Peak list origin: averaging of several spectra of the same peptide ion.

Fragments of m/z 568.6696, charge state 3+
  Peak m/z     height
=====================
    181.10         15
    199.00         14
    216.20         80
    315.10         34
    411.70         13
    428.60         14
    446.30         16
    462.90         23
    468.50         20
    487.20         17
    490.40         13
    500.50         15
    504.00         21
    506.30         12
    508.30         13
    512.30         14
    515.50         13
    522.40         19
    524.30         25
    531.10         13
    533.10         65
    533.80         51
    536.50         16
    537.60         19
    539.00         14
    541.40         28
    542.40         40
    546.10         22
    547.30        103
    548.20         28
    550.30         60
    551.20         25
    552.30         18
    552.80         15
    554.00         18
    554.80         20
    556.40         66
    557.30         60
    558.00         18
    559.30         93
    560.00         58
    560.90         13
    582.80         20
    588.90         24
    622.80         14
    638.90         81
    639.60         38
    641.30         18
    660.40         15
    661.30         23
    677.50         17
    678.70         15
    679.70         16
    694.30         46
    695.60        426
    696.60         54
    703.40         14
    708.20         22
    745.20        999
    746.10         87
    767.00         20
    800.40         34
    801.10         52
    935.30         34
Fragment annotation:
b2	216.20
b3	315.10
b5-NH3	524.30
b5	541.40
y11 2+	638.90
y6	694.30
y12 2+	695.60
y13 2+	745.20
Sequences that fit: {"SQVLIELVKPYTSVK": "near certain, 99%"}
Modified residues: none
Bonds covered: 5 of 14
Source protein: COP9 signalosome complex subunit 2 (csn2, Q9HFR0)
Organism: Schizosaccharomyces pombe
Residues the ladder does not order: S1-Q2, E6-K9, P10-K15

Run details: Derived from Schizosaccharomyces pombe. Fragmented by CID. Fragment masses are of low resolution, good to about 0.5 m/z.